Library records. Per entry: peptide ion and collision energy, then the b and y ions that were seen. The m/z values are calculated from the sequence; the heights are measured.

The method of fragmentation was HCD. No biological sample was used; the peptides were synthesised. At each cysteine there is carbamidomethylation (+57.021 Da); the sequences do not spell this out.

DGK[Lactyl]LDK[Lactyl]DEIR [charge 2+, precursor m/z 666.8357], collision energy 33
1160.616 / 3 y8
960.500 / 100 y7
847.416 / 81 y6
732.389 / 33 y5
601.283 / 1 b5
580.812 / 3 y8 2+
532.273 / 13 y4
486.256 / 2 b4
417.246 / 12 y3
373.172 / 74 b3
288.203 / 14 y2
175.119 / 23 y1
173.056 / 6 b2

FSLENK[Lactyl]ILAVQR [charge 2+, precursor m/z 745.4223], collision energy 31
1342.769 / 10 y11
1255.737 / 6 y10
1142.653 / 42 y9
1017.562 / 4 b8
1013.610 / 58 y8
904.477 / 2 b7
899.567 / 41 y7
791.393 / 27 b6
699.451 / 100 y6
671.888 / 3 y11 2+
658.366 / 2 b11 2+
591.277 / 13 b5
586.367 / 100 y5
509.284 / 3 b8 2+
507.309 / 2 y8 2+
477.234 / 8 b4
473.283 / 70 y4
402.246 / 34 y3
348.192 / 11 b3
303.178 / 37 y2
235.108 / 22 b2
175.119 / 33 y1

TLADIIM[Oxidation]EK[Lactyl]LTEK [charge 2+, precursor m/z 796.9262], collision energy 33
1378.713 / 43 y11
1307.676 / 16 y10
1192.649 / 18 y9
1079.565 / 49 y8
966.481 / 64 y7
819.446 / 41 y6
690.403 / 16 y5
540.286 / 11 y8 2+
514.287 / 16 b5
490.287 / 21 y4
401.203 / 52 b4
377.203 / 23 y3
286.176 / 15 b3
215.139 / 100 b2
147.113 / 41 y1